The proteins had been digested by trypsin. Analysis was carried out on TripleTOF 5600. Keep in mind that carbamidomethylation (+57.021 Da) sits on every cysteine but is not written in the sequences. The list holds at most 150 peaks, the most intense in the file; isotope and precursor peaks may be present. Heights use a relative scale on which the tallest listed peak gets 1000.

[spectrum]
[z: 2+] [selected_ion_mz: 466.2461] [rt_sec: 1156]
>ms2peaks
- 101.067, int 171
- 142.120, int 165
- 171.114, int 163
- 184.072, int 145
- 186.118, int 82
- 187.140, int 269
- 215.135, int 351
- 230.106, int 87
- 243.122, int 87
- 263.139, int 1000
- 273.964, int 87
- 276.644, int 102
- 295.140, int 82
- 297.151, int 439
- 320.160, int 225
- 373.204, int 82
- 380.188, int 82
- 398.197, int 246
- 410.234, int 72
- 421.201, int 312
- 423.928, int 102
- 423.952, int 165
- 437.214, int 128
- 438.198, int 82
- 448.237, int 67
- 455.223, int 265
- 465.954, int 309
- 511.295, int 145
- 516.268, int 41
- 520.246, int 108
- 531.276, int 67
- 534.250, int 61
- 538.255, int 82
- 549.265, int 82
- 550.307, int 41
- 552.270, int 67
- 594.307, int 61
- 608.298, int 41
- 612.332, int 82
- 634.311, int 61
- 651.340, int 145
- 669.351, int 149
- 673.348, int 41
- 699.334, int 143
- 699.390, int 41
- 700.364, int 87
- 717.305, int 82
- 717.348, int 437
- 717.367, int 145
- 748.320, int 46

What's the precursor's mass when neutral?
Neutral mass = 2 × (m/z − 1.00728) = 930.478 Da.

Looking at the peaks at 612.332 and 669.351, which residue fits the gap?
Peak-to-peak difference 57.019; matches glycine (G), residue mass 57.021.

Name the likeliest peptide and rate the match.
- ITPAQTGPF 98%

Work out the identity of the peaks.
263.139 = y2 | 717.348 = y7 | 215.135 = b2 | 421.201 = y4 | 187.140 = a2 | 455.223 = int PAQTG | 320.160 = y3 | 669.351 = b7 | 511.295 = b5 | 651.340 = b7-H2O | 699.334 = y7-H2O | 612.332 = b6 | 549.265 = y5

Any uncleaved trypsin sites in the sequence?
Missed cleavages: none.

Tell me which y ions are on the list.
y2, y3, y4, y5 and y7.

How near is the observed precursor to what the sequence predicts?
From the calculated m/z, 466.2478, an error of -3.7 ppm follows.

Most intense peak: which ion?
The peak at m/z 263.139 belongs to y2, i.e. the last 2 residues (PF), charge 1+.